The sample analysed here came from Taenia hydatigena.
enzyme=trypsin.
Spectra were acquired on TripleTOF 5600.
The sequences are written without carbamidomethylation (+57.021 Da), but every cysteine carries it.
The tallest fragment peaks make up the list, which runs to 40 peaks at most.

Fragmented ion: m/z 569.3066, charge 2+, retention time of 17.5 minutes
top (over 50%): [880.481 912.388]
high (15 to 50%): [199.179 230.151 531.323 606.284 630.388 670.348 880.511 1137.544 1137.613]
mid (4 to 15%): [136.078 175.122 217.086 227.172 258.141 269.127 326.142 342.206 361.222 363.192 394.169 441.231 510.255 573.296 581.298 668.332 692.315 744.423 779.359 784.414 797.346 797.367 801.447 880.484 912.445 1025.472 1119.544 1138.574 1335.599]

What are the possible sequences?
(pyro)-QAGPGNVGISVR
ID confidence: good
Next best: -

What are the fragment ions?
175.122: y1; 361.222: y3; 394.169: b5; 531.323: y5; 630.388: y6; 744.423: y7; 784.414: y8-NH3; 801.447: y8; 880.511: y9-H2O

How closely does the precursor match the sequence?
Theoretical m/z 569.3042; mass error +4.2 ppm.

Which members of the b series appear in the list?
b5.